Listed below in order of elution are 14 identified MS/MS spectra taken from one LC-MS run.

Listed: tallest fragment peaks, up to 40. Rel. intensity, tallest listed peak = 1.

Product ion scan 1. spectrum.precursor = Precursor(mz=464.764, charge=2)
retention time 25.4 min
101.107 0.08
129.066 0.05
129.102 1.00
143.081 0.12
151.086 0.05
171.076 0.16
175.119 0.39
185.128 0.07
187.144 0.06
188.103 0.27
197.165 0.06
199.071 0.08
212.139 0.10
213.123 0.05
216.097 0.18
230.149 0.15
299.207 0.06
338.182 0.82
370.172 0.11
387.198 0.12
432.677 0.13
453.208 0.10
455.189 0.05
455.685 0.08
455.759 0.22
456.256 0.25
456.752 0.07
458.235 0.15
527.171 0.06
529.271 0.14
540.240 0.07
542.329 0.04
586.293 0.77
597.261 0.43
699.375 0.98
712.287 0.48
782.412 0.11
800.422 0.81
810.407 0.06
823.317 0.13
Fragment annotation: y7+ (699.375); y8+ (800.422); y6+ (586.293); y1+ (175.119); prec-H2O++ (455.759); b2+ (230.149); y4+ (458.235); y5+ (529.271); internal AA (143.081); y3+ (387.198); y3-NH3+ (370.172); y8-H2O+ (782.412); b2-H2O+ (212.139); a1+ (101.107); b2-NH3+ (213.123); internal GA (129.066); b6+ (542.329)
Sequence: KTLGAAPDR
Chance of being right: 0.99
Monoisotopic mass: 927.5138 Da
Explained intensity: 48%
Bond coverage: 7 of 8
Species: Enterocloster citroniae
Order taken from the database: P7-D8
Probably mixed in: NTDGSDYR, 2+, precursor 464.19. Ions: b2+ (216.097); y2+ (338.182); y3+ (453.208); y4+ (540.240); y5+ (597.261); y6+ (712.287)

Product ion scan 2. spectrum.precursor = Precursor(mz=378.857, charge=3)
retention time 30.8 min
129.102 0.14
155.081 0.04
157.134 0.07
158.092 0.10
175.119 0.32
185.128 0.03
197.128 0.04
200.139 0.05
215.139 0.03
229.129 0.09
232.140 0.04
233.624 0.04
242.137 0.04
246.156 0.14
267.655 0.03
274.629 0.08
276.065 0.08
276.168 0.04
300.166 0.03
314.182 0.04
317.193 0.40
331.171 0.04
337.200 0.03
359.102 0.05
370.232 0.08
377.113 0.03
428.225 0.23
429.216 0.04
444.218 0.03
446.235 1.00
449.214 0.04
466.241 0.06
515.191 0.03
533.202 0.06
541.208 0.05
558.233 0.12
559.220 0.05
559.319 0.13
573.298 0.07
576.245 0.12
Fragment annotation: y4+ (446.235); y3+ (317.193); y1+ (175.119); y4-H2O+ (428.225); y2+ (246.156); y5+ (559.319); b5-H2O+ (558.233); b5+ (576.245); y1-NH3+ (158.092); y2-NH3+ (229.129); internal NC[+58.0055] (276.065); b2+ (200.139); internal NC[+58.0055]T-H2O (359.102); b5-NH3+ (559.220); b3+ (314.182); internal TI-H2O (197.128); y3-NH3+ (300.166); internal NC[+58.0055]T (377.113); internal TI (215.139)
Sequence: AKNC[+58.0055]TIEAAR
Chance of being right: 0.90
Species: [Clostridium] asparagiforme

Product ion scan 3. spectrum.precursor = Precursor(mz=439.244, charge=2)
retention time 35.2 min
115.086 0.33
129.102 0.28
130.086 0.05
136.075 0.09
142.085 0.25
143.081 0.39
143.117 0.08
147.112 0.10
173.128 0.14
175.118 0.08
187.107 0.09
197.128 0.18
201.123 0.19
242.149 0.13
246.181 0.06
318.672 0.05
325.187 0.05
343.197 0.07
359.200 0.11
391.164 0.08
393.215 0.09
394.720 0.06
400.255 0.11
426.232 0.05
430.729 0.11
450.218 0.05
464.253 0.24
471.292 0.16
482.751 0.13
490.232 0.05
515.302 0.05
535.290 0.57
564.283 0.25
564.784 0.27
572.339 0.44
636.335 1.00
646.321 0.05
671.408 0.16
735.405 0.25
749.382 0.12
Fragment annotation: y6+ (636.335); y5+ (535.290); y6-CH4SO+ (572.339); b2+ (143.081); a2+ (115.086); y1-H2O+ (129.102); y7+ (735.405); y4+ (464.253); internal VT (201.123); y7-CH4SO+ (671.408); y5-CH4SO+ (471.292); internal VT-CO (173.128); b3+ (242.149); y7-H2O++ (359.200); prec-NH3++ (430.729); y4-CH4SO+ (400.255); y1+ (147.112); y3+ (393.215); internal TAAM[Oxidation] (391.164); b4+ (343.197); y8-H2O++ (394.720); y2+ (246.181); y1-NH3+ (130.086); b4-H2O+ (325.187); y6++ (318.672)
Sequence: AAVTAAM[Oxidation]VK
Chance of being right: 0.99
Monoisotopic mass: 876.4739 Da
Explained intensity: 74%
Bond coverage: 7 of 8
Order taken from the database: none

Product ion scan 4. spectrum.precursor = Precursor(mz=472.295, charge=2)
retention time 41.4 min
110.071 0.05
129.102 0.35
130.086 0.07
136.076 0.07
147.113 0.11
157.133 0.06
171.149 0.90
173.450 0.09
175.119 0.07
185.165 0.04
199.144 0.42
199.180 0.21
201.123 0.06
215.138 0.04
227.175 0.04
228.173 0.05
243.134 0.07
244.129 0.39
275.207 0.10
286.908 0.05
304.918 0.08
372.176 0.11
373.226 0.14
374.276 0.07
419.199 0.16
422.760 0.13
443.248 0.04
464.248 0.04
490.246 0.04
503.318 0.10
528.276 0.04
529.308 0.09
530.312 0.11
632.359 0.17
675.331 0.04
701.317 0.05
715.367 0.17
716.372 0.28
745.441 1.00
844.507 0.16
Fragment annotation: y6+ (745.441); a2+ (171.149); b2+ (199.144); y1-H2O+ (129.102); y5+ (632.359); y7+ (844.507); y6++ (373.226); y7++ (422.760); y1+ (147.113); internal LEE (372.176); y2+ (275.207); y4+ (503.318); internal LE (243.134); y1-NH3+ (130.086); y3+ (374.276); internal LE-CO (215.138)
Sequence: VVLEEVKK
Chance of being right: 0.99
Monoisotopic mass: 942.5750 Da
Explained intensity: 63%
Bond coverage: 7 of 7
Order taken from the database: none

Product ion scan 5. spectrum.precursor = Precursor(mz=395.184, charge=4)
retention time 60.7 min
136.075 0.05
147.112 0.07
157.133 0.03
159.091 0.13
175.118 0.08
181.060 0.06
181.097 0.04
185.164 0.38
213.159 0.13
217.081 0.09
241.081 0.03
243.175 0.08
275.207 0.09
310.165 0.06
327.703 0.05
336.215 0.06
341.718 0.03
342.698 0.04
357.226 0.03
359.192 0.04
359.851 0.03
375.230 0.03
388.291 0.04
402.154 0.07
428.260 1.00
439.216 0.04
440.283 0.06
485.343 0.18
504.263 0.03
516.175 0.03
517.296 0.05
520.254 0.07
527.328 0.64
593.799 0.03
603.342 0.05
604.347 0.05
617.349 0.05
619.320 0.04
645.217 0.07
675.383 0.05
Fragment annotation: y4+ (485.343); imm W (159.091); y2+ (275.207); a2+ (217.081); y4++ (243.175); y1+ (147.112); y5++ (336.215); y5-NH3++ (327.703); y8+++ (359.192); y3+ (388.291); y9-H2O++ (593.799)
Sequence: DEEEC[+58.0055]KDWPIKK
Chance of being right: 0.90
Species: Enterocloster citroniae

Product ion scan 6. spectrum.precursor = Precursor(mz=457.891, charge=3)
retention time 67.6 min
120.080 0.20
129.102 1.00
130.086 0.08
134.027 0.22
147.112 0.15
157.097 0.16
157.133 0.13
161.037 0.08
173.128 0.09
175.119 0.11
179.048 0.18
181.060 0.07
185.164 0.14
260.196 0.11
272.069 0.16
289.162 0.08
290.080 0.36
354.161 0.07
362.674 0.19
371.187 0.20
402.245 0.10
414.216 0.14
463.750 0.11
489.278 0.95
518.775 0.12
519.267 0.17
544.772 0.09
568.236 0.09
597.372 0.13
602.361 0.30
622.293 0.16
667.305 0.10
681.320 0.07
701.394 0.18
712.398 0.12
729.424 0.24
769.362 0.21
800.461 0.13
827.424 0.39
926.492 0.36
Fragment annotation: a2+ (129.102); y7+ (827.424); y8+ (926.492); y9-NH3++ (519.267); b2+ (157.097); y1+ (147.112); y7++ (414.216); y5+ (597.372); y9-H2O++ (518.775); y6+ (712.398); y2+ (260.196); y8++ (463.750); y1-NH3+ (130.086)
Sequence: GVC[+58.0055]QVDDSHILK
Chance of being right: 0.90
Species: Enterocloster citroniae
Probably mixed in: LEHNQFISINR, 3+, precursor 457.58. Ions: y1+ (175.119); y2+ (289.162); y3+ (402.245); y4+ (489.278); y5+ (602.361); b5+ (622.293); b6+ (769.362)

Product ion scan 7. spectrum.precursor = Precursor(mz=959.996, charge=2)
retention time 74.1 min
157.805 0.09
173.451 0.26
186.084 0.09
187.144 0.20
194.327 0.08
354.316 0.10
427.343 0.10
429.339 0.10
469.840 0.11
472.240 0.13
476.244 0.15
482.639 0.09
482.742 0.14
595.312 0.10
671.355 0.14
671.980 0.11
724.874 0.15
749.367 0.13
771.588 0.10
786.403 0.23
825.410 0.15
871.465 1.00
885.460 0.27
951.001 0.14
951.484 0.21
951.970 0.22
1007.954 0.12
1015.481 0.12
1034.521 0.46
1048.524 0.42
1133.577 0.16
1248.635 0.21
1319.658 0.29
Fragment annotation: y9+ (871.465); y10+ (1034.521); b10+ (1048.524); y13+ (1319.658); b9+ (885.460); b8+ (786.403); prec-NH3++ (951.484); y12+ (1248.635); y11+ (1133.577); y5+ (476.244); y16++ (825.410); prec-H2O++ (951.001); b5+ (472.240)
Sequence: VGLSDKADVYPGQLSGGQK
Chance of being right: 0.90
Monoisotopic mass: 1917.9796 Da
Explained intensity: 60%
Bond coverage: 8 of 18
Species: Enterocloster hominis
Order taken from the database: V1-L3, S4-D5, P11-L14, S15-K19

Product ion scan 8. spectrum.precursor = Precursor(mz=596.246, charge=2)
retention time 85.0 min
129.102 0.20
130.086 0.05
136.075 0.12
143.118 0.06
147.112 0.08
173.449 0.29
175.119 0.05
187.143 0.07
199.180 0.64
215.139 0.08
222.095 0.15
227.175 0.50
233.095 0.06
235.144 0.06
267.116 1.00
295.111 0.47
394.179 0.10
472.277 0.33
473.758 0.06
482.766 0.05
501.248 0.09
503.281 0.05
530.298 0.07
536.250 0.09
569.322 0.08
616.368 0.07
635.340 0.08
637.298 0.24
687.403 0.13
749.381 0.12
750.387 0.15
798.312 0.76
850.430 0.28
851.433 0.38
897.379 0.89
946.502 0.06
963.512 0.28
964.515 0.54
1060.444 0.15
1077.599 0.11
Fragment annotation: a2+ (267.116); y7+ (897.379); y6+ (798.312); b2+ (295.111); y5+ (637.298); y8+ (1060.444); imm Y (136.075); b3+ (394.179); y4+ (536.250); y1+ (175.119)
Sequence: MYVC[+58.0055]TSC[+58.0055]LR
Chance of being right: 0.90
Probably mixed in: ILLTNYPVEK, 2+, precursor 595.34. Ions: y1+ (147.112); b2+ (227.175); y4+ (472.277); y5+ (635.340); y6+ (749.381); y7+ (850.430); y8+ (963.512)

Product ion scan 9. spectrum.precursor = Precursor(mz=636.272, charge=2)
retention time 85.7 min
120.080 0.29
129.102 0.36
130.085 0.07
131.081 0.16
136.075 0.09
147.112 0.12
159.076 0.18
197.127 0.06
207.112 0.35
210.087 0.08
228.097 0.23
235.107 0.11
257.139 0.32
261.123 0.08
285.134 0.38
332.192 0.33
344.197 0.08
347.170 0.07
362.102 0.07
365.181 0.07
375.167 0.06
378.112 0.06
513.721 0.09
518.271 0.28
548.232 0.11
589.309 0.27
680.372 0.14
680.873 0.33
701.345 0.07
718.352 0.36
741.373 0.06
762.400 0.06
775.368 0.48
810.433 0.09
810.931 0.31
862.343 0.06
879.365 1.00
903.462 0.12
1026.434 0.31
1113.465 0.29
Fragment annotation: y7+ (879.365); y1-H2O+ (129.102); y6+ (718.352); internal SF-CO (207.112); y3+ (332.192); y8+ (1026.434); imm F (120.080); y9+ (1113.465); y4+ (518.271); y5+ (589.309); b3-H2O+ (228.097); b2+ (159.076); a2+ (131.081); y1+ (147.112); internal SF (235.107); y9-H2O++ (548.232); y8++ (513.721); internal C[+58.0055]EA (362.102); y1-NH3+ (130.085); b4-H2O+ (375.167); y7-NH3+ (862.343)
Sequence: ASSFC[+58.0055]EAWGQK
Chance of being right: 0.90
Species: Enterocloster citroniae

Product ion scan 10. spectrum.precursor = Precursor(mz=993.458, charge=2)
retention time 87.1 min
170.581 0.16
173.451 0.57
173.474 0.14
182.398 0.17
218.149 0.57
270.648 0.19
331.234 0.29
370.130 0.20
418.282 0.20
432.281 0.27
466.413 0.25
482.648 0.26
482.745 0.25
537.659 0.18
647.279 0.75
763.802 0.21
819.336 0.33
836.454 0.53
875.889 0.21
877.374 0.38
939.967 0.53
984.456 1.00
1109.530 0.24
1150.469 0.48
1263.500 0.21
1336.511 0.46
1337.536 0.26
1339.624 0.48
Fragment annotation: prec-H2O++ (984.456); b5+ (647.279); y2+ (218.149); y8+ (836.454); y13+ (1339.624); b10+ (1150.469); b12+ (1336.511); b7+ (877.374); b15-H2O++ (819.336); y3+ (331.234); y4+ (432.281); y11+ (1109.530); b16-H2O++ (875.889)
Sequence: C[+58.0055]RITDTETGDGEFATLAK
Chance of being right: 0.90

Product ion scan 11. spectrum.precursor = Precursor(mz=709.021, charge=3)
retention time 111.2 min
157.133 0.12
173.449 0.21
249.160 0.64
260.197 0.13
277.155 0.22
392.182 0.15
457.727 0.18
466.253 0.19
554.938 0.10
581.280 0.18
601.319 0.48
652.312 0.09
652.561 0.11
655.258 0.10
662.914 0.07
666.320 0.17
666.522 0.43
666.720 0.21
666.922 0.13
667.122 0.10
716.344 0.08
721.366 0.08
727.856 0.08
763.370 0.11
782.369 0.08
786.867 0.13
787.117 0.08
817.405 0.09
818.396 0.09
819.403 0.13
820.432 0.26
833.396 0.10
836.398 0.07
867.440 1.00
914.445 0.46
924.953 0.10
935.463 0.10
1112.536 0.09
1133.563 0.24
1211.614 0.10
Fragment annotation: y15++ (867.440); a2+ (249.160); y5+ (601.319); y8+ (914.445); b2+ (277.155); y8++ (457.727); b3+ (392.182); y2+ (260.197); b10+ (1211.614); y16++ (924.953); internal PTDPED (655.258); b9+ (1112.536); y6+ (716.344); internal PPLHEF (721.366)
Sequence: YLDPPLHEFVPTDPEDIK
Chance of being right: 0.90
Monoisotopic mass: 2124.0415 Da
Explained intensity: 51%
Bond coverage: 7 of 17
Order taken from the database: Y1-L2, P4-F9, P11-T12, P14-D16, I17-K18

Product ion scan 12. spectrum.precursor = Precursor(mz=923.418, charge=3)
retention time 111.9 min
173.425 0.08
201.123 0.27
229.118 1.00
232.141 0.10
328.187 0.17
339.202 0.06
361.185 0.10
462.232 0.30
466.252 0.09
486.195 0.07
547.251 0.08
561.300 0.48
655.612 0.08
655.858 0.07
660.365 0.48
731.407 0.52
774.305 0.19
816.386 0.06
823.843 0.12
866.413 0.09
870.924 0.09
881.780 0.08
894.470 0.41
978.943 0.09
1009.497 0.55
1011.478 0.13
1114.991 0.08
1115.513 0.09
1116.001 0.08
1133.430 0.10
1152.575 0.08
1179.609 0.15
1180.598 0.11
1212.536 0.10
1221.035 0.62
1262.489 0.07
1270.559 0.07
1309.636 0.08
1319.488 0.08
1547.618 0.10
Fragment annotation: b2+ (229.118); y21++ (1221.035); y9+ (1009.497); y7+ (731.407); y5+ (561.300); y6+ (660.365); y8+ (894.470); y4+ (462.232); a2+ (201.123); b3+ (328.187); y11+ (1179.609); b14++ (823.843); y21-NH3++ (1212.536); y3+ (361.185); y2+ (232.141); y19++ (1114.991); y22++ (1270.559)
Sequence: VEVPDSWKNC[+58.0055]EDEGLDYAVVTEGR
Chance of being right: 0.90
Species: Enterocloster hominis

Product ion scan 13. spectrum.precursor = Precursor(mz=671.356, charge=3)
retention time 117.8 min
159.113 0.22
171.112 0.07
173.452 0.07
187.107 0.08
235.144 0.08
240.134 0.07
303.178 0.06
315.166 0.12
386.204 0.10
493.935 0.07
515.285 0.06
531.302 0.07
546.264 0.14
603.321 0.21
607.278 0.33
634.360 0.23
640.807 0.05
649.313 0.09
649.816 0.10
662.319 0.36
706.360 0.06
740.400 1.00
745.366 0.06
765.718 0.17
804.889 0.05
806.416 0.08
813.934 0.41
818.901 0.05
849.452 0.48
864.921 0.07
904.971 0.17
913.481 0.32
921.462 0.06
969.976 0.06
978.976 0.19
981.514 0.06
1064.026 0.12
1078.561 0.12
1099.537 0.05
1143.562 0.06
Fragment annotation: y14++ (740.400); y16++ (849.452); y15++ (813.934); y17++ (913.481); y12++ (634.360); a2+ (159.113); y17-NH3++ (904.971); b3+ (315.166); b4+ (386.204); b2+ (187.107); y4+ (531.302)
Sequence: SVQAFPDIAALVGPDARRE
Chance of being right: 0.90
Monoisotopic mass: 2011.0487 Da
Explained intensity: 51%
Bond coverage: 6 of 18
Species: [Clostridium] asparagiforme
Order taken from the database: S1-V2, P6-D7, I8-D15, A16-E19

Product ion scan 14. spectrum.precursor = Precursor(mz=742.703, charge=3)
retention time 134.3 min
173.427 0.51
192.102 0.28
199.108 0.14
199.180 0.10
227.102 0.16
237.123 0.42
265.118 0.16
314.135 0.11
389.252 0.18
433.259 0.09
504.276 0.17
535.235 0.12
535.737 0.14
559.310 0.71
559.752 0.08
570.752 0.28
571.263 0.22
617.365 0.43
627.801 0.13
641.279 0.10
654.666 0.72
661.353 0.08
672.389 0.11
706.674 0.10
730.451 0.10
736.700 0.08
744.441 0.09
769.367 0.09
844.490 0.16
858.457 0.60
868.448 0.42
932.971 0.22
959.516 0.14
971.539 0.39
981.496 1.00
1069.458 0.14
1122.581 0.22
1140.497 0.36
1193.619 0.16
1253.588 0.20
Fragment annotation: y17++ (981.496); y17+++ (654.666); y5+ (617.365); y15++ (868.448); a2+ (237.123); y16++ (932.971); y9+ (1122.581); y3+ (389.252); y4+ (504.276); b2+ (265.118); y7+ (844.490); y10+ (1193.619); y8+ (959.516); internal PEGELD (641.279); y6+ (730.451); y11++ (661.353); prec-H2O+++ (736.700)
Sequence: YTPEGELDKAYDNILDTLR
Chance of being right: 0.99
Monoisotopic mass: 2225.0852 Da
Explained intensity: 48%
Bond coverage: 12 of 18
Species: [Clostridium] asparagiforme
Order taken from the database: Y1-T2, G5-D8, T17-R19

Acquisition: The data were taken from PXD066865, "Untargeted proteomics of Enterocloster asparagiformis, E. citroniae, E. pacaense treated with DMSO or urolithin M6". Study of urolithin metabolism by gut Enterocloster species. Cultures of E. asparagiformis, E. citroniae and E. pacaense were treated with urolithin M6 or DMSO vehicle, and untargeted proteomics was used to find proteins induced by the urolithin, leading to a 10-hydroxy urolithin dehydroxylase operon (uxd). Experimental condition: material: cell lysate; treatment: vehicle (DMSO); time: 4 h. Proteins were digested with trypsin. MS used: Orbitrap Fusion.